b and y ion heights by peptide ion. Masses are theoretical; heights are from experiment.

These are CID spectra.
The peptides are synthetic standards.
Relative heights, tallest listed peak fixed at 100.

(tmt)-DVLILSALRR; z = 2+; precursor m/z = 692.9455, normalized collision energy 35
301.690	10	y(5)++
331.220	2	y(2)
345.197	29	b(1)
358.232	4	y(6)++
414.774	6	y(7)++
444.304	12	y(3)
471.316	8	y(8)++
515.341	14	y(4)
520.851	100	y(9)++
557.350	18	b(3)
602.373	10	y(5)
605.890	33	b(9)++
670.434	69	b(4)
715.457	8	y(6)
783.518	14	b(5)
828.541	14	y(7)
870.550	12	b(6)
941.625	14	y(8)
1040.694	16	y(9)
1054.671	12	b(8)
1210.772	73	b(9)

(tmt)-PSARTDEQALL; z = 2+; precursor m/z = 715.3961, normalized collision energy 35
245.186	2	y(2)
371.724	15	b(5)++
414.255	5	b(2)
429.238	23	b(6)++
485.292	6	b(3)
493.759	12	b(7)++
552.288	3	y(10)++
557.788	18	b(8)++
573.324	2	y(5)
593.307	66	b(9)++
641.393	15	b(4)
649.849	100	b(10)++
688.351	10	y(6)
857.468	9	b(6)
945.500	2	y(8)
986.510	3	b(7)
1016.537	2	y(9)
1103.569	3	y(10)
1114.569	2	b(8)
1185.606	6	b(9)
1298.690	1	b(10)

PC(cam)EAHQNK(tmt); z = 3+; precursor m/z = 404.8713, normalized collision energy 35
245.663	2	y(2)++
258.091	9	b(2)
298.118	10	b(5)++
309.692	20	y(3)++
362.148	42	b(6)++
376.276	20	y(1)
378.222	16	y(4)++
387.133	34	b(3)
413.740	18	y(5)++
419.169	11	b(7)++
458.170	5	b(4)
478.262	23	y(6)++
490.319	40	y(2)
558.277	100	y(7)++
595.229	34	b(5)
618.377	14	y(3)

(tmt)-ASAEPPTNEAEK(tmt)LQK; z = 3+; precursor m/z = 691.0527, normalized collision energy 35
275.171	4	y(2)
301.207	5	b(1)
373.260	6	y(4)++
388.255	8	y(3)
437.782	5	y(5)++
459.276	10	b(3)
473.300	15	y(6)++
537.821	5	y(7)++
588.319	100	b(4)
594.843	6	y(8)++
645.367	14	y(9)++
742.420	54	y(11)++
745.513	13	y(4)
782.425	3	b(6)
806.941	5	y(12)++
842.451	40	b(12)++
874.556	9	y(5)
883.472	10	b(7)
885.975	10	y(14)++
898.993	36	b(13)++
945.593	9	y(6)
963.023	28	b(14)++
997.515	4	b(8)
1074.636	4	y(7)
1126.558	5	b(9)
1188.679	3	y(8)
1197.595	3	b(10)
1289.726	1	y(9)
1326.637	3	b(11)
1386.779	1	y(10)

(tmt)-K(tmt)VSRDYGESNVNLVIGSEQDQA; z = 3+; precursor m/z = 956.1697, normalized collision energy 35
461.199	1	y(4)
522.832	5	b(5)++
604.364	1	b(6)++
632.874	1	b(7)++
697.396	8	b(8)++
734.295	8	y(7)
740.912	2	b(9)++
797.933	8	b(10)++
847.379	37	y(8)
904.489	40	b(12)++
929.630	2	b(4)
961.031	27	b(13)++
1010.565	100	b(14)++
1044.657	5	b(5)
1059.532	5	y(10)
1067.107	92	b(15)++
1095.618	11	b(16)++
1139.134	8	b(17)++
1140.541	3	y(21)++
1173.575	2	y(11)
1203.655	12	b(18)++
1267.684	9	b(19)++
1325.198	10	b(20)++

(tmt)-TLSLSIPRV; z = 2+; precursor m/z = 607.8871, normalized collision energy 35
331.218	25	b(1)
371.240	19	y(3)
444.302	22	b(2)
484.324	9	y(4)
531.334	23	b(3)
549.348	100	b(8)++
571.356	26	y(5)
644.418	21	b(4)
684.440	20	y(6)
731.450	68	b(5)
771.472	50	y(7)
844.534	60	b(6)
884.556	59	y(8)
941.587	3	b(7)

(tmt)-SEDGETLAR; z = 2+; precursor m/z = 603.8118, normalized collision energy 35
230.648	15	y(4)++
446.245	15	b(2)
460.288	31	y(4)
561.272	100	b(3)
589.330	15	y(5)
646.352	100	y(6)
747.336	15	b(5)
761.379	15	y(7)
890.421	23	y(8)
961.468	15	b(7)
1032.505	15	b(8)

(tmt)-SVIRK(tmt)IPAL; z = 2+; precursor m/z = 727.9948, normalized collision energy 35
300.192	9	y(3)
317.202	6	b(1)
416.271	8	b(2)
463.821	3	y(6)++
520.363	2	y(7)++
521.860	47	b(5)++
529.355	7	b(3)
569.897	46	y(8)++
578.403	78	b(6)++
626.929	15	b(7)++
662.447	100	b(8)++
685.456	10	b(4)
770.534	10	y(5)
926.635	6	y(6)
1039.719	5	y(7)
1042.714	3	b(5)
1138.787	9	y(8)
1155.798	21	b(6)

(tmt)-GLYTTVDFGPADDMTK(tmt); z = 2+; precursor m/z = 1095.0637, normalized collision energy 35
376.276	7	y(1)
400.276	6	b(2)
477.323	5	y(2)
563.339	18	b(3)
608.364	37	y(3)
663.316	2	y(10)++
664.387	12	b(4)
723.391	36	y(4)
765.434	20	b(5)
838.418	5	y(5)
864.503	21	b(6)
909.455	2	y(6)
979.530	100	b(7)
1006.508	25	y(7)
1063.529	50	y(8)
1126.598	18	b(8)
1183.620	20	b(9)
1210.598	78	y(9)
1325.625	37	y(10)
1351.710	3	b(11)
1424.693	11	y(11)
1466.736	20	b(12)
1525.741	8	y(12)
1581.763	20	b(13)
1626.788	10	y(13)
1712.804	3	b(14)
1789.852	6	y(14)
1813.852	3	b(15)

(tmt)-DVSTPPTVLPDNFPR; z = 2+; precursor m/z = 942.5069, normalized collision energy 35
345.197	22	b(1)
419.240	2	y(3)
444.266	16	b(2)
529.785	2	y(9)++
531.298	22	b(3)
533.283	46	y(4)
626.838	7	y(11)++
632.345	44	b(4)
648.310	1	y(5)
720.878	5	y(13)++
729.398	4	b(5)
745.363	25	y(6)
858.447	17	y(7)
927.498	4	b(7)
957.515	3	y(8)
1026.567	11	b(8)
1058.563	3	y(9)
1139.651	20	b(9)
1155.616	15	y(10)
1236.704	2	b(10)
1252.668	100	y(11)
1351.731	21	b(11)
1353.716	12	y(12)
1440.748	15	y(13)
1465.774	1	b(12)
1539.817	7	y(14)
1612.842	2	b(13)
1709.895	1	b(14)

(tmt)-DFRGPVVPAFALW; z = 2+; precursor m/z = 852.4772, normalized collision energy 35
345.197	13	b(1)
451.258	1	b(6)++
492.266	2	b(2)
536.287	5	y(4)
549.319	3	b(8)++
584.837	8	b(9)++
607.324	15	y(5)
648.367	14	b(3)
658.372	22	b(10)++
680.382	6	y(12)++
693.890	100	b(11)++
704.377	7	y(6)
705.388	4	b(4)
750.432	68	b(12)++
802.441	3	b(5)
803.445	5	y(7)
901.509	2	b(6)
902.513	1	y(8)
999.566	5	y(9)
1000.578	20	b(7)
1168.668	3	b(9)
1212.689	2	y(11)
1315.736	4	b(10)
1359.757	15	y(12)
1386.773	9	b(11)
1499.857	2	b(12)

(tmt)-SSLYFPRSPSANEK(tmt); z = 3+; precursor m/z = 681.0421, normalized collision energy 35
317.202	17	b(1)
376.276	62	y(1)
404.234	21	b(2)
437.745	17	y(6)++
481.261	8	y(7)++
505.318	17	y(2)
517.318	75	b(3)
540.806	92	b(7)++
559.312	8	y(8)++
584.322	58	b(8)++
607.838	54	y(9)++
619.361	29	y(3)
632.848	4	b(9)++
690.398	25	y(4)
711.883	8	b(11)++
762.904	67	y(11)++
768.904	21	b(12)++
777.430	29	y(5)
819.446	79	y(12)++
827.450	100	b(5)
833.425	83	b(13)++
862.962	79	y(13)++
874.483	96	y(6)
924.503	8	b(6)
961.515	71	y(7)
1080.604	4	b(7)